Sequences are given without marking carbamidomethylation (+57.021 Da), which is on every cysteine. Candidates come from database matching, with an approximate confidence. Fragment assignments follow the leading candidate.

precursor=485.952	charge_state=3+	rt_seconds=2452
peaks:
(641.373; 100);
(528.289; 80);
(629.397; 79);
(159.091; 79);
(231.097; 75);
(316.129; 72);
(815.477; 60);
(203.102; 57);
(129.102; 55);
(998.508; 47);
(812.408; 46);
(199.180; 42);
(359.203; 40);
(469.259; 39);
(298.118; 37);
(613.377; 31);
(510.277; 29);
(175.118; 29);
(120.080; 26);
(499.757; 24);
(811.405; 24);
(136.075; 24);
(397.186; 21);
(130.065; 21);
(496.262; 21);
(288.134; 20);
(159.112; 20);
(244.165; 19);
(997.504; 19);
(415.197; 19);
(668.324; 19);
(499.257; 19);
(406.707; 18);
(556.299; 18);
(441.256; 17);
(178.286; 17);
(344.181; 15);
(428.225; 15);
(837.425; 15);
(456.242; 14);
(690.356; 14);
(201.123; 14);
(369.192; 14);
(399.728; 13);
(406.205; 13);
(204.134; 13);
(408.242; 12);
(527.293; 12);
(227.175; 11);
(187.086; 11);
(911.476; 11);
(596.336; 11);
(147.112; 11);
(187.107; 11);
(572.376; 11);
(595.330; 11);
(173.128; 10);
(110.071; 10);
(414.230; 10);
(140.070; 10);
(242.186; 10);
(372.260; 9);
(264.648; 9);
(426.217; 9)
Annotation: 129.102: y1-H2O; 147.112: y1; 159.091: imm W; 244.165: y2; 264.648: b5^2; 372.260: y3; 399.728: y7-NH3^2; 408.242: y7^2; 414.230: b7^2; 441.256: b4; 510.277: b5-H2O; 528.289: b5; 572.376: y5; 613.377: a6; 629.397: y6; 641.373: b6; 815.477: y7
Candidates:
* RGVQSLWGSLKPK: 99%
Mods: none
Elemental formula: C66H110N20O17
Theoretical neutral mass: 1454.8358 Da
Explained intensity: 37%
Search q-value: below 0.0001
Protein: Amyloid beta precursor protein binding family B member 1 (APBB1, O00213)
Location: 691-703
Protein's organism: Homo sapiens
Observed mass: 1454.834 Da
Order taken from the database: R1-Q4, S9-L10

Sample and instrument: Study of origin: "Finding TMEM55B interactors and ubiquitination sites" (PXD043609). Sample organism: Homo sapiens. The protease used was trypsin. Spectra were recorded on Orbitrap Fusion Lumos using HCD fragmentation.